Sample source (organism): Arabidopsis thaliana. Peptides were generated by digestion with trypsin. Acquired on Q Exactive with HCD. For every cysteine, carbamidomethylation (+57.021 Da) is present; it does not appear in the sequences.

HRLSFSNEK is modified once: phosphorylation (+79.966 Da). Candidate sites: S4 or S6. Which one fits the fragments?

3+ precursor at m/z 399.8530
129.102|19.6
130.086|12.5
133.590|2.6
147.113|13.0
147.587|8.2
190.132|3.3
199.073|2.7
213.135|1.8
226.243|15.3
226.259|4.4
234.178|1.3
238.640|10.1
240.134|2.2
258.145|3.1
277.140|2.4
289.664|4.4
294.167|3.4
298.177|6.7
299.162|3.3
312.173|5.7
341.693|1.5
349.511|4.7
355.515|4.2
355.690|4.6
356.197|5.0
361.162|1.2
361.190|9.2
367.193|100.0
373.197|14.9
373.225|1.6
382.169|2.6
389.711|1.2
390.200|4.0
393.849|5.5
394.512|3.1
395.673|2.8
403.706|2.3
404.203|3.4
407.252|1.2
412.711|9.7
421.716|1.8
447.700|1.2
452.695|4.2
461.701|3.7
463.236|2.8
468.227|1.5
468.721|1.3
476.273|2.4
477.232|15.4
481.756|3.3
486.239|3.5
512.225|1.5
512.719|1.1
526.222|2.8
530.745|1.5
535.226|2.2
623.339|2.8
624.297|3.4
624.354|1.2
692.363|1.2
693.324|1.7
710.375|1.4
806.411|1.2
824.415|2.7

Agreement with b5 2+ at 361.162 and y5 at 624.297 is found for S4 but not for S6. The peptide is HRLS(ph)FSNEK, with the modification on S4.

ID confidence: 0.99
Peak identities: 147.113: y1, 390.200: y3, 477.232: y4, 624.297: y5, 452.695: y7 2+, 530.745: y8 2+, 294.167: b2, 147.587: b2 2+, 407.252: b3, 361.162: b5 2+, 461.701: b7 2+, 526.222: b8 2+, 129.102: y1-H2O, 130.086: y1-NH3, 258.145: y2-H2O, 693.324: y6-H3PO4, 806.411: y7-H3PO4, 403.706: y7-H3PO4 2+, 481.756: y8-H3PO4 2+, 277.140: b2-NH3, 476.273: b4-H3PO4, 238.640: b4-H3PO4 2+, 623.339: b5-H3PO4, 312.173: b5-H3PO4 2+, 710.375: b6-H3PO4, 355.690: b6-H3PO4 2+, 395.673: b6-H2O 2+, 824.415: b7-H3PO4, 412.711: b7-H3PO4 2+, 367.193: p-H3PO4 3+, 393.849: p-H2O 3+